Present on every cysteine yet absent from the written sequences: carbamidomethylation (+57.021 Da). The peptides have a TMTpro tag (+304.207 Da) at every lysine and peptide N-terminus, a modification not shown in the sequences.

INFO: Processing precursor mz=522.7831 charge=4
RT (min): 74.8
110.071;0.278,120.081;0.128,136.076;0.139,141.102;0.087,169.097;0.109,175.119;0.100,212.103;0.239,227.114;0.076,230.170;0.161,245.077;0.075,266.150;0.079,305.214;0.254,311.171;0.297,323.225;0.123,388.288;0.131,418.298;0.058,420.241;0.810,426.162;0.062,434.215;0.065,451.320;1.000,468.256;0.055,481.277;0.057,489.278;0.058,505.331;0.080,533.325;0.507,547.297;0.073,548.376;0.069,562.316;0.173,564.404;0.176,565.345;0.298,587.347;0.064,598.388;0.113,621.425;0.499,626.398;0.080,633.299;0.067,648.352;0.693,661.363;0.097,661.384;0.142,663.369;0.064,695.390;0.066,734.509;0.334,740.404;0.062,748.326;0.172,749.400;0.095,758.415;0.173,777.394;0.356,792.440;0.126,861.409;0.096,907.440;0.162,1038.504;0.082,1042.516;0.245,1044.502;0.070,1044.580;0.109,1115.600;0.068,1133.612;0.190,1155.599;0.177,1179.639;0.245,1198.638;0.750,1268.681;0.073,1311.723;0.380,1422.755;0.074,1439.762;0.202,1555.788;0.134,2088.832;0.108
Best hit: DLDELSRYPEDK
Certainty: secure, 99%
Modifications: only the fixed ones
Chemical formula: C79[13C]14H148N18[15N]4O31
Explained intensity: 48%
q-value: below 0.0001
Neutral mass: 2087.103 Da
Residues the ladder does not order: S6-R7, E10-D11
Peak identities:
110.071;0.278 = ?,120.081;0.128 = ?,136.076;0.139 = Y immonium,141.102;0.087 = ?,169.097;0.109 = ?,175.119;0.100 = ?,212.103;0.239 = ?,227.114;0.076 = ?,230.170;0.161 = ?,245.077;0.075 = int DE,266.150;0.079 = ?,305.214;0.254 = intact tag,311.171;0.297 = ?,323.225;0.123 = ?,388.288;0.131 = ?,418.298;0.058 = ?,420.241;0.810 = b1,426.162;0.062 = ?,434.215;0.065 = ?,451.320;1.000 = y1,468.256;0.055 = ?,481.277;0.057 = ?,489.278;0.058 = ?,505.331;0.080 = a2,533.325;0.507 = b2,547.297;0.073 = y6-18^2,548.376;0.069 = ?,562.316;0.173 = ?,564.404;0.176 = ?,565.345;0.298 = ?,587.347;0.064 = ?,598.388;0.113 = ?,621.425;0.499 = ?,626.398;0.080 = ?,633.299;0.067 = ?,648.352;0.693 = b3,661.363;0.097 = ?,661.384;0.142 = ?,663.369;0.064 = ?,695.390;0.066 = y3,734.509;0.334 = ?,740.404;0.062 = ?,748.326;0.172 = ?,749.400;0.095 = a4,758.415;0.173 = ?,777.394;0.356 = b4,792.440;0.126 = y4,861.409;0.096 = ?,907.440;0.162 = ?,1038.504;0.082 = ?,1042.516;0.245 = ?,1044.502;0.070 = ?,1044.580;0.109 = ?,1115.600;0.068 = b7-18,1133.612;0.190 = b7,1155.599;0.177 = ?,1179.639;0.245 = ?,1198.638;0.750 = y7,1268.681;0.073 = ?,1311.723;0.380 = y8,1422.755;0.074 = y9-18,1439.762;0.202 = ?,1555.788;0.134 = y10,2088.832;0.108 = ?

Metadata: The sample originates from Mus musculus. Sample conditions: material: chondrocytes; extract: total protein (unenriched); fraction: 06. The peptides come from proteins digested with trypsin. MS/MS acquired on Orbitrap Fusion Lumos.